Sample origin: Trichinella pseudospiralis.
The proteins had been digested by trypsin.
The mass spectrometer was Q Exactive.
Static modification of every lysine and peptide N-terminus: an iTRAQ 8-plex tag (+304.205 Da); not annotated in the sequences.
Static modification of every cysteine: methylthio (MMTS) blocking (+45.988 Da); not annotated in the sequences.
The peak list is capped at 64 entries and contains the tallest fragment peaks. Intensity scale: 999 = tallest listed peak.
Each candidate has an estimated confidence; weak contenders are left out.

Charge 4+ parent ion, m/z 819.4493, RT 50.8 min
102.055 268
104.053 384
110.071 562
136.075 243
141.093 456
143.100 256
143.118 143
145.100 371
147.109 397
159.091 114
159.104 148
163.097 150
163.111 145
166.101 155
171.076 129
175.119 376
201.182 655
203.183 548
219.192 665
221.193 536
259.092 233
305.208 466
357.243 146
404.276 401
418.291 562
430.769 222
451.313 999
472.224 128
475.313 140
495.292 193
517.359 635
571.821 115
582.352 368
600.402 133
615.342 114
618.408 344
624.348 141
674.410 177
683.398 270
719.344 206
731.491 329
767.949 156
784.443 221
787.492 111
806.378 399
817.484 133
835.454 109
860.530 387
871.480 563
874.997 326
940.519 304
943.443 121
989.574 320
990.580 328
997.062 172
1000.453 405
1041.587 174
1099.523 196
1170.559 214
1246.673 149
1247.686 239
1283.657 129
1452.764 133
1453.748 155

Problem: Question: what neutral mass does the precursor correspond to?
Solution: First m/z − 1.00728, then × 4: 3273.768 Da.

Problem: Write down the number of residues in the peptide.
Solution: The peptide has 25 residues.

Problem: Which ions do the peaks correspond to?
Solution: [(175.119, "y1 +R"), (719.344, "y6"), (806.378, "y7 +S"), (943.443, "y8 +H"), (472.224, "y8^2"), (1000.453, "y9 +G"), (1099.523, "y10 +V"), (1170.559, "y11 +A"), (1283.657, "y12 +I"), (404.276, "b1 +V"), (475.313, "b2 +A"), (674.410, "b4 +AQ"), (787.492, "b5 +L"), (767.949, "b9^2"), (817.484, "b10^2 +V"), (102.055, "Imm-E"), (104.053, "Imm-M"), (110.071, "Imm-H")]

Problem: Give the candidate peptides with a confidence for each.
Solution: VAAQLKEEGVNMIIAVGHSGIQMDR
How sure: confident

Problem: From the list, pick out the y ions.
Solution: y1, y6, y7, y8, y9, y10, y11 and y12.